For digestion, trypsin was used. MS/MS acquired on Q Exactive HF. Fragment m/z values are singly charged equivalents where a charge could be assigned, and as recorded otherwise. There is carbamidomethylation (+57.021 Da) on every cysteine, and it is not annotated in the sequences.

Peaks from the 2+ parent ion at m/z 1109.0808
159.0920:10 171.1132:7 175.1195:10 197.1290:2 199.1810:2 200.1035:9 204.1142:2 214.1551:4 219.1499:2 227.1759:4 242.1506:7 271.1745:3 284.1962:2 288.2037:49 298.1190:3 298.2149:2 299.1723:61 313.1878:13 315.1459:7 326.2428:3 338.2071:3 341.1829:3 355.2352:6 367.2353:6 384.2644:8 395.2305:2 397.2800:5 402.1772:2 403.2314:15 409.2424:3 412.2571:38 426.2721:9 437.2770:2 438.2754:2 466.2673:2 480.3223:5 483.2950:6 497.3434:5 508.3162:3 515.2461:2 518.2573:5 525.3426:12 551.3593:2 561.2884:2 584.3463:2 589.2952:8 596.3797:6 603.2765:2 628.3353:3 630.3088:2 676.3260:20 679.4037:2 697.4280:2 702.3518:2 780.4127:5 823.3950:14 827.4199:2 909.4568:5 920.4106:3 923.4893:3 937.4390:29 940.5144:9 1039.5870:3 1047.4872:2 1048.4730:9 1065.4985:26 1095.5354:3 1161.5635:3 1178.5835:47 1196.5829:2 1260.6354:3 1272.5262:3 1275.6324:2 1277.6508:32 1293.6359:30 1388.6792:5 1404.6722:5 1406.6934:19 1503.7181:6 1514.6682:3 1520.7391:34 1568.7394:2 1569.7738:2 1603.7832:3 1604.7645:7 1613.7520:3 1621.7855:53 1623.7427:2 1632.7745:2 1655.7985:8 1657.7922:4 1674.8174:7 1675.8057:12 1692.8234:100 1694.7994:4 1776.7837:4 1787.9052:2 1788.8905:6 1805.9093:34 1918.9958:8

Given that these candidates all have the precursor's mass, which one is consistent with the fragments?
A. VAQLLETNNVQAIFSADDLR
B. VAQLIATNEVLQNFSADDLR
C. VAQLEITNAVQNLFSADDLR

Answer: B

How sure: confident
What each peak is:
m/z 175.12: y1
m/z 288.20: y2
m/z 403.23: y3
m/z 518.26: y4
m/z 589.30: y5
m/z 676.33: y6
m/z 823.40: y7
m/z 937.44: y8
m/z 1065.50: y9
m/z 1178.58: y10
m/z 1277.65: y11
m/z 1406.69: y12
m/z 1520.74: y13
m/z 1621.79: y14
m/z 1692.82: y15
m/z 1805.91: y16
m/z 1919.00: y17
m/z 171.11: b2
m/z 299.17: b3
m/z 412.26: b4
m/z 525.34: b5
m/z 596.38: b6
m/z 697.43: b7
m/z 940.51: b9
m/z 1039.59: b10
m/z 920.41: y8-NH3
m/z 1047.49: y9-H2O
m/z 1048.47: y9-NH3
m/z 1161.56: y10-NH3
m/z 1260.64: y11-NH3
m/z 1388.68: y12-H2O
m/z 1503.72: y13-NH3
m/z 1603.78: y14-H2O
m/z 1604.76: y14-NH3
m/z 1674.82: y15-H2O
m/z 1675.81: y15-NH3
m/z 1787.91: y16-H2O
m/z 1788.89: y16-NH3
m/z 395.23: b4-NH3
m/z 508.32: b5-NH3
m/z 923.49: b9-NH3
m/z 271.17: a3
m/z 384.26: a4
m/z 497.34: a5
m/z 199.18: internal LI-CO
m/z 200.10: internal AQ
m/z 214.16: internal QL-CO
m/z 227.18: internal LI
m/z 242.15: internal QL
m/z 298.21: internal LIA
m/z 313.19: internal AQL
m/z 355.24: internal QLI
m/z 426.27: internal AQLI